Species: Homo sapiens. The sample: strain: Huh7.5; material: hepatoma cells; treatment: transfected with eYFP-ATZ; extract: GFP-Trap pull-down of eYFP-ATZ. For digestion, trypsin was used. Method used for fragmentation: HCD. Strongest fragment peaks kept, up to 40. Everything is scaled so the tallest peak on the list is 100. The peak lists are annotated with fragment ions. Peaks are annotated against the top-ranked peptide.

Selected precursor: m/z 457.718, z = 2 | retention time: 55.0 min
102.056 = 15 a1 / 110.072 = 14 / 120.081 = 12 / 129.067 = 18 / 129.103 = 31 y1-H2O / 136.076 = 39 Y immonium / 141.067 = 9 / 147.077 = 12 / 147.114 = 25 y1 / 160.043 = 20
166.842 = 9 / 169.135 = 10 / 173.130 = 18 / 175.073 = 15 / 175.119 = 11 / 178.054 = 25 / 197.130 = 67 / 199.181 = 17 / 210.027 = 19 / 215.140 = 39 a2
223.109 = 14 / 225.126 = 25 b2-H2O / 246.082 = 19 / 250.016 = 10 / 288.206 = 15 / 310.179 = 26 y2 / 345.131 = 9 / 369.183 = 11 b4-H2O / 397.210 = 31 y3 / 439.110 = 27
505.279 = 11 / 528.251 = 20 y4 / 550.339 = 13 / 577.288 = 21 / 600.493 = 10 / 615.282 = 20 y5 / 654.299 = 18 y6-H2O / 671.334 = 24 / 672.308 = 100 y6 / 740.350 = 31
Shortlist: {"ELGSMSYK": "almost certain, 99%"}
Intensity explained: 45%
Bonds covered: 6 of 7
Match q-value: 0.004
Taxon: Homo sapiens
Observed mass: 913.421 Da